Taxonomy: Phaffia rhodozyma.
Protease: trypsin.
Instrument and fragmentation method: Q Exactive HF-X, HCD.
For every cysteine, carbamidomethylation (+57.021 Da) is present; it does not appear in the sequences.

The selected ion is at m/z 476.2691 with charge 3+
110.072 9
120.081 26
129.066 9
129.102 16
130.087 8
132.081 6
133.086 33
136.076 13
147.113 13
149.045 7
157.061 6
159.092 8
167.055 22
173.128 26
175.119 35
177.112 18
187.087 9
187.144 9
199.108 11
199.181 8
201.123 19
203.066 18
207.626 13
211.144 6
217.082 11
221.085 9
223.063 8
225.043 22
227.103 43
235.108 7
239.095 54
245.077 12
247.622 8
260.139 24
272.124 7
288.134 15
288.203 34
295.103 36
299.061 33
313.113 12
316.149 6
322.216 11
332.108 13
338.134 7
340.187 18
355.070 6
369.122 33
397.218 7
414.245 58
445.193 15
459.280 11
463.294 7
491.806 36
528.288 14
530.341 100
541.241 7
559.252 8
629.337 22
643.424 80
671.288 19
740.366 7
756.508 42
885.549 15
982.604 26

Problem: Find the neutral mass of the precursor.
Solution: Evaluating 3 × (m/z − 1.00728) gives 1425.785 Da.

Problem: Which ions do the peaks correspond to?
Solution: {"175.119": "y1", "288.203": "y2", "530.341": "y3", "643.424": "y4", "322.216": "y4(2+)", "756.508": "y5", "885.549": "y6", "982.604": "y7", "491.806": "y7(2+)", "201.123": "b2", "316.149": "b3", "445.193": "b4", "671.288": "b6", "173.128": "a2", "332.108": "int SDE", "340.187": "int PEL"}

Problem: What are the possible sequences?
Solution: LSDEPELIK[GG]LR (99%)

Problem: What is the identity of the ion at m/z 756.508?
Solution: What appears at m/z 756.508 is y5, namely the last 5 residues (LIKLR), charge 1+.

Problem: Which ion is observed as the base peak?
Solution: The ion y3 gives the peak at m/z 530.341; it corresponds to the last 3 residues (KLR), charge 1+.